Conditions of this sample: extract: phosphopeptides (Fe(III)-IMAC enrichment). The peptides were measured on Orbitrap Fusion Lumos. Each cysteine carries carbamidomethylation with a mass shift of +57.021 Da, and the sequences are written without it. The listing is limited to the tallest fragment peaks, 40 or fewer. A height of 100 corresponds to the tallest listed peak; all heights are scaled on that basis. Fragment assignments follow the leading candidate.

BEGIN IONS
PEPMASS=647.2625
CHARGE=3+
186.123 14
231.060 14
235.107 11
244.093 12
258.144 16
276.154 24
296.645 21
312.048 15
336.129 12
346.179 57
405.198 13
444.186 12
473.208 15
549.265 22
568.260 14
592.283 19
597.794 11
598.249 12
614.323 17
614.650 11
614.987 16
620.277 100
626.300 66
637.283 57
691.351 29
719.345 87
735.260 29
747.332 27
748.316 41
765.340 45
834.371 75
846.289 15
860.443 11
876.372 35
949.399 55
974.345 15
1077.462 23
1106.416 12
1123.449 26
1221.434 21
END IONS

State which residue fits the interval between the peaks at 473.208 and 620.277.
The residue matching the gap of 147.069 is phenylalanine (F), residue mass 147.068.

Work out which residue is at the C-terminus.
It is lysine (K).

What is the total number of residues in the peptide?
It contains 15 residues.

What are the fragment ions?
276.154 = y2, 405.198 = y3, 568.260 = y4, 735.260 = y5, 1106.416 = y8, 1221.434 = y9, 473.208 = b4, 620.277 = b5, 719.345 = b6, 834.371 = b7, 949.399 = b8, 1077.462 = b9, 258.144 = y2-H2O, 637.283 = y5-H3PO4, 765.340 = y6-H3PO4, 846.289 = y6-NH3, 974.345 = y7-NH3, 1123.449 = y9-H3PO4, 592.283 = a5, 691.351 = a6, 231.060 = int(DD), 244.093 = int(DQ)

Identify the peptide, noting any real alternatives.
SNRDFVDDQQS[Phospho]YEEK (0.99)

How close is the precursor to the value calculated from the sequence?
That is an error of +1.2 ppm, since the calculated m/z is 647.2617.

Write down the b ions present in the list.
b4, b5, b6, b7, b8 and b9.

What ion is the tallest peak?
You are looking at b5 at m/z 620.277, which corresponds to the first 5 residues (SNRDF), charge 1+.